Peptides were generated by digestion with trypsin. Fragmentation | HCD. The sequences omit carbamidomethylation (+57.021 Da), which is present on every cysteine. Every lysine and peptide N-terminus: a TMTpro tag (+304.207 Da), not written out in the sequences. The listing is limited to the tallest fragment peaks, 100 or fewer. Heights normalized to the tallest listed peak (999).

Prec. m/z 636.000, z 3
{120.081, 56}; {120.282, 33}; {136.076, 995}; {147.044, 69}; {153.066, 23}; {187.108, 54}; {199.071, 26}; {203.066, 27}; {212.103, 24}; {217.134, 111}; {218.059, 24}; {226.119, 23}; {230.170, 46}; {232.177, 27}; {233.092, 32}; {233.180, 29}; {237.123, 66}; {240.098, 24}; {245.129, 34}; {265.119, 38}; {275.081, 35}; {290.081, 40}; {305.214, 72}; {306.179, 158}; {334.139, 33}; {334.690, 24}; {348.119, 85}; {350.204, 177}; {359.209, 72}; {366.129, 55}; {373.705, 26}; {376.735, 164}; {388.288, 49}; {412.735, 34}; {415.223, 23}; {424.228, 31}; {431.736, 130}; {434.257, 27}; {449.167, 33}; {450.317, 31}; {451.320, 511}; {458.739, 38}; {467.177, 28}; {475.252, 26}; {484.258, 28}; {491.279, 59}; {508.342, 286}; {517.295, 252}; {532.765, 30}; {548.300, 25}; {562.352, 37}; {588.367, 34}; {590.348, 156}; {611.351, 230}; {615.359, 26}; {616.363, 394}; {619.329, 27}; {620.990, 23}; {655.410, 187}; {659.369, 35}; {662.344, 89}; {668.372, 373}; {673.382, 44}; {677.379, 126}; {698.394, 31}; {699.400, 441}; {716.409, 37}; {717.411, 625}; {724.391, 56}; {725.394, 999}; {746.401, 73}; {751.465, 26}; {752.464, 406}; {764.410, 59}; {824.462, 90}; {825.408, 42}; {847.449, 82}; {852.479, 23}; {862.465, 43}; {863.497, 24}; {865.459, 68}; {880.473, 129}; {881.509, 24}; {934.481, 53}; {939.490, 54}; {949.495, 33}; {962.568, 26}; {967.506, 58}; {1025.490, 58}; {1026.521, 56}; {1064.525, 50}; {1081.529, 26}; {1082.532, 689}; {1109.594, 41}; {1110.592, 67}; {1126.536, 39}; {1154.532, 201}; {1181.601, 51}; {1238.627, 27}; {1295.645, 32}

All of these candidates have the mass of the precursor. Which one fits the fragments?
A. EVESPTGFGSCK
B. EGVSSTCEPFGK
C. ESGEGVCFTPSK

B

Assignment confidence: 99%
Peak assignments: 120.081 -> Imm-F; 305.214 -> intact tag; 376.735 -> y4^2+; 434.257 -> b1; 451.320 -> y1; 491.279 -> b2; 508.342 -> y2; 562.352 -> a3; 590.348 -> b3; 655.410 -> y3; 659.369 -> b4-H2O; 677.379 -> b4; 746.401 -> b5-H2O; 752.464 -> y4; 764.410 -> b5; 847.449 -> b6-H2O; 863.497 -> y5-H2O; 865.459 -> b6; 881.509 -> y5; 1025.490 -> b7; 1126.536 -> a8; 1154.532 -> b8
Probably mixed in: PDVTYSDVGGCK, charge 3, m/z 636.00; its peaks: 517.295 -> b2; 611.351 -> y2; 616.363 -> b3; 668.372 -> y3; 717.411 -> b4; 725.394 -> y4; 824.462 -> y5; 880.473 -> b5; 939.490 -> y6; 967.506 -> b6; 1026.521 -> y7; 1082.532 -> b7; 1181.601 -> b8; 1238.627 -> b9; 1295.645 -> b10